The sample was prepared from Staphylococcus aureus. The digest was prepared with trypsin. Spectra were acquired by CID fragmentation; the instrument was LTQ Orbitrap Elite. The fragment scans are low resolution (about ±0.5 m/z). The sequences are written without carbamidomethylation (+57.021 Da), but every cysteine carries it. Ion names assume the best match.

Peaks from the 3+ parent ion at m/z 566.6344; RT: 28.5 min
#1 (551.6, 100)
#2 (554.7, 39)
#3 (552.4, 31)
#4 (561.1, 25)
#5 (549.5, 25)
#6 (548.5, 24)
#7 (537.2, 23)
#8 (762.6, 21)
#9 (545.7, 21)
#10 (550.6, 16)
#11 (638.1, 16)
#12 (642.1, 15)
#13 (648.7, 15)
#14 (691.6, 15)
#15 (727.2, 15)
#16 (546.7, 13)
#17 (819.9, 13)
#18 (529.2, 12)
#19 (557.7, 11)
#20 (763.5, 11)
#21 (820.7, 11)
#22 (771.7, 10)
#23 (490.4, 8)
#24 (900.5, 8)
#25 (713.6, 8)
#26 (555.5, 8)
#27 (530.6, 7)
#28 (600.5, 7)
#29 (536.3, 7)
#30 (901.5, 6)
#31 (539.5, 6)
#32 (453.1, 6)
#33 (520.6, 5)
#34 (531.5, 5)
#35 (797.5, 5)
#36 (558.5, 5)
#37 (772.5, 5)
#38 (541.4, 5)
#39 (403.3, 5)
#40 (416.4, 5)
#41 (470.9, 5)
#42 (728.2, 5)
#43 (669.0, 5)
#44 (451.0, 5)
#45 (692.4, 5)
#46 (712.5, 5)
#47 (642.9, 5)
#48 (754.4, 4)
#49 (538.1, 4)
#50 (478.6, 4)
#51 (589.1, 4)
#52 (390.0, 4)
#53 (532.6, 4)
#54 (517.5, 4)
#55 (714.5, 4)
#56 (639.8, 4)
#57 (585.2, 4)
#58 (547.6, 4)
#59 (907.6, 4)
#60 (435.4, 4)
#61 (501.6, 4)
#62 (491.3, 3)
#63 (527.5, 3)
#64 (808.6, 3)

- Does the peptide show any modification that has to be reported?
  No modifications to list.

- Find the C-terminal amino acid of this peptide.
  Arginine, symbol R.

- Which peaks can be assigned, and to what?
  403.3 = b3, 416.4 = y4, 529.2 = y5, 600.5 = y6, 642.1 = b10^2+, 648.7 = y11^2+, 691.6 = b11^2+, 727.2 = b12^2+, 762.6 = b13^2+ or y13-H2O^2+, 771.7 = y13^2+

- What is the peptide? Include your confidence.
  RMDRFTQYAIVAAR
Assignment confidence: 99%